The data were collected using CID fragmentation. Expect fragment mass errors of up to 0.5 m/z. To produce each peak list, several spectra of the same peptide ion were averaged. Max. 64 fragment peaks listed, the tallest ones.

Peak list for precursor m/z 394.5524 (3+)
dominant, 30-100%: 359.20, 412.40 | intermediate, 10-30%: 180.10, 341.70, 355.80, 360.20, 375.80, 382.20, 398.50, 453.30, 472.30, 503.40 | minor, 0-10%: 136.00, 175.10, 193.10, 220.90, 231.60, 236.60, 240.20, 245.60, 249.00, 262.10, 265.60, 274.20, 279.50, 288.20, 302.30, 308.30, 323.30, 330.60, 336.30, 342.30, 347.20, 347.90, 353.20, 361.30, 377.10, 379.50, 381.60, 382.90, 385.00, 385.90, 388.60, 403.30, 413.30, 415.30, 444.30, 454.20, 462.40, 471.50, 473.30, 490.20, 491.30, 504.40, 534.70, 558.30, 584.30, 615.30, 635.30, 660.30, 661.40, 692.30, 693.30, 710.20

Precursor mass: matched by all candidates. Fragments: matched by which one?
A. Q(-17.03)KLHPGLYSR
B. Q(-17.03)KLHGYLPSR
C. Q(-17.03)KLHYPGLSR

Candidate B: Q(-17.03)KLHGYLPSR.

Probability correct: 0.99
Labelled peaks: y1+ (175.10) | y2+ (262.10) | y3+ (359.20) | y3++ (180.10) | y5+ (635.30) | y7++ (415.30) | b3+ (353.20) | b4+ (490.20) | b5++ (274.20) | b6++ (355.80) | b7++ (412.40) | imm(Y) (136.00) | y3+ 13C (360.20) | b4+ 13C (491.30)